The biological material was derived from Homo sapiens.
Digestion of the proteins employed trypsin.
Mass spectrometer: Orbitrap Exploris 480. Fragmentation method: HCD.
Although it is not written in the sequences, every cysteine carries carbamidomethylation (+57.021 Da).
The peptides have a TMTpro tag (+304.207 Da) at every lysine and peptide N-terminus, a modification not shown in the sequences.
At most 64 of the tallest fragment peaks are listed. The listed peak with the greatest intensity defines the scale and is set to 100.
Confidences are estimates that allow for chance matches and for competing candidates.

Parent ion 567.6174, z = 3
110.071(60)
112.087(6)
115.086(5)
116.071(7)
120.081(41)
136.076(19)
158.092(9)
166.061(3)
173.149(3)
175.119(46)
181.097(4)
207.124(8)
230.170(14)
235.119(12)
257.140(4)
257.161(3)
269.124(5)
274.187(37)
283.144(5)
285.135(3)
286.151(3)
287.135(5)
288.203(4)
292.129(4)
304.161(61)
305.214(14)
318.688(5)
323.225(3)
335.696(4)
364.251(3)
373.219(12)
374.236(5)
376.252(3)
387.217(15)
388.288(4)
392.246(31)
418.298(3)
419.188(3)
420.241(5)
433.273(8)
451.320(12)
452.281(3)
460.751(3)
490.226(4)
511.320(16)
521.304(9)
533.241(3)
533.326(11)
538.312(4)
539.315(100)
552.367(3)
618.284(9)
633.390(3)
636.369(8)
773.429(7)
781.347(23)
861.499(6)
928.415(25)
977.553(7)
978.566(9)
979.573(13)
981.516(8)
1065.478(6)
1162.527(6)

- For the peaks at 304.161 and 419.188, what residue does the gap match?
  Observed 115.027, residue mass 115.027, matched to aspartate (D).

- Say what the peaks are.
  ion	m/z
y1 +R	175.119
y2 +E	304.161
y3 +D	419.188
y4 +A	490.226
y5 +Q	618.284
y6 +Y	781.347
y7 +F	928.415
y8 +H	1065.478
y8^2	533.241
y9 +P	1162.527
b1 +S	392.246
b2 +F	539.315
b3 +P	636.369
b4 +H	773.429
b4^2	387.217
b5^2 +F	460.751
y1-NH3	158.092
y2-H2O	286.151
y2-NH3	287.135
b2-H2O	521.304
a1	364.251
a2	511.320
int(PH-CO)	207.124
int(PH)	235.119
int(HF-CO)	257.140
int(HF)	285.135
int(YQ)	292.129
Imm-H	110.071
Imm-R-NH3	112.087
Imm-F	120.081
Imm-Y	136.076
intact tag	305.214

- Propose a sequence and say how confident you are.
  SFPHFYQADER
Confidence: confident

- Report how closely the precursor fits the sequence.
  Computed m/z 567.6166, giving +1.4 ppm error.

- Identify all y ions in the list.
  y1, y2, y3, y4, y5, y6, y7, y8 and y9.

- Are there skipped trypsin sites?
  No, none.

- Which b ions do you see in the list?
  b1, b2, b3, b4 and b5.